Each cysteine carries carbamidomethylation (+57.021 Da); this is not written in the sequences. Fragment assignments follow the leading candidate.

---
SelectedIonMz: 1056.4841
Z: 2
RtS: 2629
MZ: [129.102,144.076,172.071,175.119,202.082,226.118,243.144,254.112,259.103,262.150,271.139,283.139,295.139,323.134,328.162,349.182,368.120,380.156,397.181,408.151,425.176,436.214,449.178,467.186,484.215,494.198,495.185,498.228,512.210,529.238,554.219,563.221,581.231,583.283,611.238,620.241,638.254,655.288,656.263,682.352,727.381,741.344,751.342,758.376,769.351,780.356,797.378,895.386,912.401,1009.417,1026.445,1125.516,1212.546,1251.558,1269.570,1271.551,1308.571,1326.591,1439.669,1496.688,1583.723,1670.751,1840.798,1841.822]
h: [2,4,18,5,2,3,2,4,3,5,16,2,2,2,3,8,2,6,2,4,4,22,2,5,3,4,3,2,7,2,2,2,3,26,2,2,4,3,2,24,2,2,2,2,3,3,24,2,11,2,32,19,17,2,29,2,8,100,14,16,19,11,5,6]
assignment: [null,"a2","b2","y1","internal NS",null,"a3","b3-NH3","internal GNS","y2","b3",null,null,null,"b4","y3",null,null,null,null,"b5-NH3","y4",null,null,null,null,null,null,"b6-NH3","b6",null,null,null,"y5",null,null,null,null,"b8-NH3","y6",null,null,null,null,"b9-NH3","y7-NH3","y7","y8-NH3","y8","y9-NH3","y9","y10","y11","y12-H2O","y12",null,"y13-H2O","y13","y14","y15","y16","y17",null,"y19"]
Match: NGVGNSSGLGGSVNDDVFSSSR
ID confidence: confident
Formula: C84H134N28O36
Precursor error: +1.0 ppm
Cleavages seen: 20 of 21
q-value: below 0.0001
From protein: Desmoplakin (Dsp, E9Q557)
Position in protein: 2577-2598
Species: Mus musculus
Precursor neutral mass: 2110.954 Da

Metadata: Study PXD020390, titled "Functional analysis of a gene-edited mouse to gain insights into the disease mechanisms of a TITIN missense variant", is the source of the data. This sample is of Mus musculus origin. Sample details: material: heart. The protease here was trypsin. Analysis was carried out on Q Exactive.